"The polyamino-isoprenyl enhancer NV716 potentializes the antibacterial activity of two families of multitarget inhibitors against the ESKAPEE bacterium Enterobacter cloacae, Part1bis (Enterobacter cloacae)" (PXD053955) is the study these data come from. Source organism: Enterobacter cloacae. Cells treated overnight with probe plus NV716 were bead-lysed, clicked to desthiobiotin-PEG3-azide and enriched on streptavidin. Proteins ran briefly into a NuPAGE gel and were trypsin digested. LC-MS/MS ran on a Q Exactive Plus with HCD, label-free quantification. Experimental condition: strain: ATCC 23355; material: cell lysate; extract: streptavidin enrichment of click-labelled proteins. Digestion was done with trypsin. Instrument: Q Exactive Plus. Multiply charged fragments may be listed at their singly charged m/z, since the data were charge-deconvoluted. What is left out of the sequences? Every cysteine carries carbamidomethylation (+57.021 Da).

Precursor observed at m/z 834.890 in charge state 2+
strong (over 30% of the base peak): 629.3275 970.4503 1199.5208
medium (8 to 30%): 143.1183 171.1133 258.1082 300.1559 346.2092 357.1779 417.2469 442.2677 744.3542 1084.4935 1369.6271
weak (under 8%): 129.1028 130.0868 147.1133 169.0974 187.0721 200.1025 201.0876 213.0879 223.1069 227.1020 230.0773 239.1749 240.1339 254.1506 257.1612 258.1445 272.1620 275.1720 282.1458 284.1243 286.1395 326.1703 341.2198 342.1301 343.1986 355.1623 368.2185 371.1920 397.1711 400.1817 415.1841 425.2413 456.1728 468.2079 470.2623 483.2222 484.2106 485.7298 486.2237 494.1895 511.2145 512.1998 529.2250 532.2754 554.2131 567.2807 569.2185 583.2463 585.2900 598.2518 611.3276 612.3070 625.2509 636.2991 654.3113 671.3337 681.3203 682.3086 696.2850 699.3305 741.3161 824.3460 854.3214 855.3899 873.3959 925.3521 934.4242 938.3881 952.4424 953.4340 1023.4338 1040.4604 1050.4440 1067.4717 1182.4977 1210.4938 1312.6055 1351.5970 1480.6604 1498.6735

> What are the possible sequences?
- VAEGIDNPEDPDAAQK	very strong, 99%

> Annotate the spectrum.
147.1133 y1 +K, 275.1720 y2 +Q, 346.2092 y3 +A, 417.2469 y4 +A, 532.2754 y5 +D, 629.3275 y6 +P, 744.3542 y7 +D, 873.3959 y8 +E, 970.4503 y9 +P, 485.7298 y9(2+), 1084.4935 y10 +N, 1199.5208 y11 +D, 1312.6055 y12 +I, 1369.6271 y13 +G, 1498.6735 y14 +E, 171.1133 b2 +VA, 300.1559 b3 +E, 357.1779 b4 +G, 470.2623 b5 +I, 585.2900 b6 +D, 699.3305 b7 +N, 1040.4604 b10 +PED, 129.1028 y1-H2O, 130.0868 y1-NH3, 257.1612 y2-H2O, 258.1445 y2-NH3, 855.3899 y8-H2O, 952.4424 y9-H2O, 1067.4717 y10-NH3, 1182.4977 y11-NH3, 1480.6604 y14-H2O, 282.1458 b3-H2O, 567.2807 b6-H2O, 681.3203 b7-H2O, 682.3086 b7-NH3, 1023.4338 b10-NH3, 143.1183 a2, 272.1620 a3, 442.2677 a5, 671.3337 a7, 187.0721 int EG, 200.1025 int AQ, 201.0876 int AE, 213.0879 int DP, 227.1020 int PE, 230.0773 int DN, 258.1082 int AEG, 284.1243 int PDA, 286.1395 int GID, 342.1301 int PED, 355.1623 int PDAA, 371.1920 int AEGI, 400.1817 int GIDN, 415.1841 int EGID, 456.1728 int DNPE, 483.2222 int PDAAQ, 554.2131 int PEDPD, 625.2509 int PEDPDA